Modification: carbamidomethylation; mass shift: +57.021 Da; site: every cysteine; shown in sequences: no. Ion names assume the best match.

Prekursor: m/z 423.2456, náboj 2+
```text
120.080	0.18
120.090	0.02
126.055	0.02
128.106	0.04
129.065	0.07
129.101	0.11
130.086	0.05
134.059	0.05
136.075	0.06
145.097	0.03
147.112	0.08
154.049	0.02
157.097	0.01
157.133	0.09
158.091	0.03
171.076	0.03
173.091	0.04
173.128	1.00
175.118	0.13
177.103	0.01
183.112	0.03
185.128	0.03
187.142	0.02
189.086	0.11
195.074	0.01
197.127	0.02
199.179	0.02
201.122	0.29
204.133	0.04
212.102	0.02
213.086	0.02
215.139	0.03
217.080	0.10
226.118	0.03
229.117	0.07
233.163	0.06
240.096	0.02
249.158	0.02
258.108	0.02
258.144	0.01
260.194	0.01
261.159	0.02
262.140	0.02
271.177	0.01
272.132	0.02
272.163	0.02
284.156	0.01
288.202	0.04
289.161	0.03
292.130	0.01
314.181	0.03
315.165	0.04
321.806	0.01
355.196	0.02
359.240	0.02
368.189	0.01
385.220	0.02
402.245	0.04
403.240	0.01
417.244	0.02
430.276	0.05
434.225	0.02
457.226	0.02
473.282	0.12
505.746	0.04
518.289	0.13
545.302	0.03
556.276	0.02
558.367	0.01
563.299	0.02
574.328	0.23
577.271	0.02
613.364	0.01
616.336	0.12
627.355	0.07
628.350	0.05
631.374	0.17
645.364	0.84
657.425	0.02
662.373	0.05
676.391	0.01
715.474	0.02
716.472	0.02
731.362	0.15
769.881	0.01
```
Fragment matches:
- y1 +R, 175.118
- y2 +N, 289.161
- y3 +L, 402.245
- y4 +A, 473.282
- y5 +T, 574.328
- y6 +A, 645.364
- b2 +SI, 201.122
- b3 +A, 272.163
- y1-NH3, 158.091
- y2-NH3, 272.132
- y3-NH3, 385.220
- y6-H2O, 627.355
- y6-H2O^2, 314.181
- b2-H2O, 183.112
- b4-H2O, 355.196
- a2, 173.128
- AT-CO internal, 145.097
- IA-CO internal, 157.133
- AT internal, 173.091
- IA internal, 185.128
Potential peptides:
1. SIATALNR	0.99
Calculated monoisotopic mass: 844.4767 Da | Precursor mass error: -0.0 ppm | Share of listed intensity explained: 55% | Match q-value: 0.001 | From protein: Lon protease homolog, mitochondrial (lonp-1, O44952) | Protein's organism: Caenorhabditis elegans | Order not fixed by the main ion series: S1-I2

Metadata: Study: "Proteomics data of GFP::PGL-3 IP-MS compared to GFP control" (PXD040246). The sample analysed here came from Caenorhabditis elegans. Sample conditions: material: embryos; treatment: heat stress (26 °C); extract: GFP-Trap immunoprecipitation. Proteolytic enzyme: trypsin. Data were collected with HCD fragmentation on Orbitrap Exploris 480.